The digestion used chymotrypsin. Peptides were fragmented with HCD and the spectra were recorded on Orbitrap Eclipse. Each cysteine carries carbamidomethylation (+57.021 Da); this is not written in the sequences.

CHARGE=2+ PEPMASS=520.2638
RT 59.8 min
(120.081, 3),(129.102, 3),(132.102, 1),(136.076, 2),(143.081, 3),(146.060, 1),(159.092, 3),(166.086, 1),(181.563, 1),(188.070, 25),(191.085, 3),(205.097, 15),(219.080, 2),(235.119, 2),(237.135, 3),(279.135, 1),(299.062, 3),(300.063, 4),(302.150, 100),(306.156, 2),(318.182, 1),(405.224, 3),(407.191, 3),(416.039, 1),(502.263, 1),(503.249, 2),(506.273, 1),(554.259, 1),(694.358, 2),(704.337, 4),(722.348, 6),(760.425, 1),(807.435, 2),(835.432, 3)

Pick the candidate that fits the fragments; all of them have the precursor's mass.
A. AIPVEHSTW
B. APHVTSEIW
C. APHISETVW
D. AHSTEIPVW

APHVTSEIW, option B. b and y ions matched to peaks: 2 for A, 7 for B, 4 for C and 2 for D.

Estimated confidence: high
Peak assignments: 159.092 Imm-W, 205.097 y1+, 306.156 b3+, 318.182 y2+, 405.224 b4+, 506.273 b5+, 694.358 a7+, 704.337 b7-H2O+, 722.348 b7+, 807.435 a8+, 835.432 b8+